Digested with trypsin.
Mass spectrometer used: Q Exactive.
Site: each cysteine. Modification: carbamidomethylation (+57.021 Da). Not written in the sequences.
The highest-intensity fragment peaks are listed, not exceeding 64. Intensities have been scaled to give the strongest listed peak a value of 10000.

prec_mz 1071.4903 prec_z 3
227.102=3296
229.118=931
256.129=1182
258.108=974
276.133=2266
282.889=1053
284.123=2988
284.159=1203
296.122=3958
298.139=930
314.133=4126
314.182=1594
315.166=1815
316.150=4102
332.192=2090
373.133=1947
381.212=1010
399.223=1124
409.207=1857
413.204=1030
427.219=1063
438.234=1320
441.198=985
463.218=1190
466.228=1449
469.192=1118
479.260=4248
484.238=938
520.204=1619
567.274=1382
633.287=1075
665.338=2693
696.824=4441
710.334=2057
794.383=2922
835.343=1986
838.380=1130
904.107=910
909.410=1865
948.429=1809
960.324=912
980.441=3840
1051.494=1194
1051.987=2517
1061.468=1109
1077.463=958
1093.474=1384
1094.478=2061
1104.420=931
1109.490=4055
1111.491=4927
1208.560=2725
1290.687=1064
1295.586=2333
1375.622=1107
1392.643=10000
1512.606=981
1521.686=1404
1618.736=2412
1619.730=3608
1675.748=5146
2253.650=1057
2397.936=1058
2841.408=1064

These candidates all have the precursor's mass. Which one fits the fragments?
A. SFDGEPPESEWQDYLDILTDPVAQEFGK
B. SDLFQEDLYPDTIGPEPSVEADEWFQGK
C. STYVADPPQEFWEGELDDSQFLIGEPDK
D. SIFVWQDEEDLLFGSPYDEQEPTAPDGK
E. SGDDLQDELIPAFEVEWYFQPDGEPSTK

SDLFQEDLYPDTIGPEPSVEADEWFQGK (B).

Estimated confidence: very high
Annotated peaks: 227.102 -> internal-PE; 229.118 -> internal-DL; 258.108 -> internal-QE; 276.133 -> internal-FQ; 284.123 -> internal-GPE; 284.159 -> internal-PSV; 296.122 -> internal-PDT-H2O; 298.139 -> b3-H2O; 314.133 -> internal-PDT; 314.182 -> y3-H2O; 315.166 -> y3-NH3; 316.150 -> b3; 332.192 -> y3; 373.133 -> internal-QED; 413.204 -> internal-EPSV; 427.219 -> internal-PDTI; 463.218 -> b4; 479.260 -> y4; 484.238 -> internal-PDTIG; 520.204 -> internal-FQED; 665.338 -> y5; 696.824 -> y12++; 794.383 -> y6; 835.343 -> b7; 838.380 -> y15++; 909.410 -> y7; 948.429 -> b8; 980.441 -> y8; 1051.494 -> y19++; 1051.987 -> y19++ isotope; 1093.474 -> b9-H2O; 1094.478 -> b9-NH3; 1109.490 -> y9; 1111.491 -> b9; 1295.586 -> y11; 1375.622 -> y24++; 1392.643 -> y12; 1521.686 -> y13; 1618.736 -> y14; 1619.730 -> y14 isotope; 1675.748 -> y15